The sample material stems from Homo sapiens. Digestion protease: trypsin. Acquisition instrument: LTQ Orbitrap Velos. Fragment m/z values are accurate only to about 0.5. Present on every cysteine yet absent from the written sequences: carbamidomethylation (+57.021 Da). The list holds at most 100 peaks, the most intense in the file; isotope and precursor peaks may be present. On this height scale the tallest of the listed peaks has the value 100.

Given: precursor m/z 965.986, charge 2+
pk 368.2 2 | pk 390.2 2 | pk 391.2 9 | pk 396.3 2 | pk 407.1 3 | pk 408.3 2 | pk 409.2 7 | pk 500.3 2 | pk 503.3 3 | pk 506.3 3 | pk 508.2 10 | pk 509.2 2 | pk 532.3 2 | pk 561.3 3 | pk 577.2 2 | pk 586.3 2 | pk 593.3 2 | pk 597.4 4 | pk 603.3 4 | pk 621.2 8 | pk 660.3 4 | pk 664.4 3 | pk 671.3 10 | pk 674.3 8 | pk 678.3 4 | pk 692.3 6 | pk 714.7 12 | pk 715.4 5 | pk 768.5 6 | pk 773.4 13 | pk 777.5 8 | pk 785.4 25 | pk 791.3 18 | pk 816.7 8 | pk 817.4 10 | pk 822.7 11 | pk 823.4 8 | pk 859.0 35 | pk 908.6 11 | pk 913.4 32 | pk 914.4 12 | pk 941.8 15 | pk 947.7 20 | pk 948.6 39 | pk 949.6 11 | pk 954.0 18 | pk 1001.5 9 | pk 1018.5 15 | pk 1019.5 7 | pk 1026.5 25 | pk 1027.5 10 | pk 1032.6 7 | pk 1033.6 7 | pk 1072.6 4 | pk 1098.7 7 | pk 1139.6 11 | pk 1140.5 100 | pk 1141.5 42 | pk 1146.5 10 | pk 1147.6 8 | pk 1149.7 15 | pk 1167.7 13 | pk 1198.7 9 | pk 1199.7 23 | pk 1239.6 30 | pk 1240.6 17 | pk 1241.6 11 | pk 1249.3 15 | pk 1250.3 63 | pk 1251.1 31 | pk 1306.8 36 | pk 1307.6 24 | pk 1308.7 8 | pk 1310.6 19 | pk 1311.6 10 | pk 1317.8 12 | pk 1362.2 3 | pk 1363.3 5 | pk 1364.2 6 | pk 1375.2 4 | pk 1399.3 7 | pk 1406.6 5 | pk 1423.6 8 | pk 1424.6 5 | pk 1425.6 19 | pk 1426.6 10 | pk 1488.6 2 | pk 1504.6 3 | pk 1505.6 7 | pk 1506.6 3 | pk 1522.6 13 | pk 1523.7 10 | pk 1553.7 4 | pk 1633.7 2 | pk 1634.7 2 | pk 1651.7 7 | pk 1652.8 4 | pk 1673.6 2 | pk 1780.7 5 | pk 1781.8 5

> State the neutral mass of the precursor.
1929.957 Da [(m/z − 1.00728) × 2].

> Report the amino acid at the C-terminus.
It is lysine (K).

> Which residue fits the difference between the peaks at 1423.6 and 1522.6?
For a gap of 99.0, the match is valine (V), with residue mass 99.1.

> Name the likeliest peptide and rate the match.
1. LTYQDAVNLQNYVEEK(+4) [99%]

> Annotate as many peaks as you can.
y3-H2O = 391.2, y3 = 409.2, b4 = 506.3, y4 = 508.2, y4 isotope = 509.2, a5 = 593.3, b5-H2O = 603.3, b5 = 621.2, y5 = 671.3, b6-H2O = 674.3, b6 = 692.3, b7-H2O = 773.4, y13++ = 777.5, y6 = 785.4, b7 = 791.3, y14++ = 859.0, y7 = 913.4, y7 isotope = 914.4, b9-NH3 = 1001.5, b9 = 1018.5, b9 isotope = 1019.5, y8 = 1026.5, y8 isotope = 1027.5, y9 = 1140.5, y9 isotope = 1141.5, b10 = 1146.5, b10 isotope = 1147.6, y10 = 1239.6, y10 isotope = 1240.6, y11 = 1310.6, y11 isotope = 1311.6, b12-NH3 = 1406.6, b12 = 1423.6, b12 isotope = 1424.6, y12 = 1425.6, y12 isotope = 1426.6, b13-H2O = 1504.6, b13-NH3 = 1505.6, b13-NH3 isotope = 1506.6, b13 = 1522.6, b13 isotope = 1523.7, y13 = 1553.7, b14-H2O = 1633.7, b14 = 1651.7, b14 isotope = 1652.8, b15 = 1780.7, b15 isotope = 1781.8

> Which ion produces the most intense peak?
Peak at m/z 1140.5, assigned y9: the last 9 residues (NLQNYVEEK), charge 1+.